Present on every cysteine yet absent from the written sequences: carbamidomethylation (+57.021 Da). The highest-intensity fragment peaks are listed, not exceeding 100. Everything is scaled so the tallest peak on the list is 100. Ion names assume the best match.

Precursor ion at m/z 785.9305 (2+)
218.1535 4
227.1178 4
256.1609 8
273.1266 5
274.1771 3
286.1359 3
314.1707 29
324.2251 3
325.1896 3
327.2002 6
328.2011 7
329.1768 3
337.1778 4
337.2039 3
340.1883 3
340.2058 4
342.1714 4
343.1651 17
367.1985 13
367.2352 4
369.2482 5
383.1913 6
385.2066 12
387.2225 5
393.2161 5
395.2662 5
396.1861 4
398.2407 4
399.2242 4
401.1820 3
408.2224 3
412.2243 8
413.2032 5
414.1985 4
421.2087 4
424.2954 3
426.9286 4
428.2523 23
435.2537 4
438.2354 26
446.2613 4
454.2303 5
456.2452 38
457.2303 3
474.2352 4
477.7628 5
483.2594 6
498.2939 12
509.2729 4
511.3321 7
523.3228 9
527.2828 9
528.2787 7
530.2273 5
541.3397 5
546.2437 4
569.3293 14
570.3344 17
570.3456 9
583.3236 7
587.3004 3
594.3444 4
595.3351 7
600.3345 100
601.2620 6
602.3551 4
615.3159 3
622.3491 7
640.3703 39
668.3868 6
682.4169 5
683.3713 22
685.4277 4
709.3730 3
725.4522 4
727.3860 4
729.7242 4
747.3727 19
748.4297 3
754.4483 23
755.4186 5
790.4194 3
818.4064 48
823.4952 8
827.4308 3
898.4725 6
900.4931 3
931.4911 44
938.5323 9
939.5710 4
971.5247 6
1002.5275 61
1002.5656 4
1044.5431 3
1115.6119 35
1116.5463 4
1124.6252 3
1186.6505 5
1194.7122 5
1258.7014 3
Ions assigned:
ion	m/z
b3	314.17
AALA internal	327.20
b4-H2O	367.20
ALAL internal	369.25
PGVE internal	383.19
b4	385.21
M(ox)PGV internal	401.18
y4-H2O	428.25
b5-H2O	438.24
y4	446.26
PGVEA internal	454.23
b5	456.25
b6	569.33
y6	600.33
b7	640.37
y7-CH4SO	683.37
y7	747.37
y8	818.41
y9	931.49
y10-CH4SO	938.53
b10	971.52
y10	1002.53
y11	1115.61
y12	1186.65
Best candidate: ALEAALALAM(ox)PGVEAK
P(correct): 99%
Next best: -
Matched intensity: 59%
Protein's organism: Caulobacter vibrioides
Order not shown by the fragments: A1-E3, P11-G12, V13-K16

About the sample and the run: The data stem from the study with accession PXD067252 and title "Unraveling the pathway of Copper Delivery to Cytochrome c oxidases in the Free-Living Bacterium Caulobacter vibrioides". The material is from Caulobacter vibrioides NA1000. Experimental condition: strain: NA1000; material: whole cells. The peptides result from digestion with trypsin. Spectrometer: timsTOF Pro.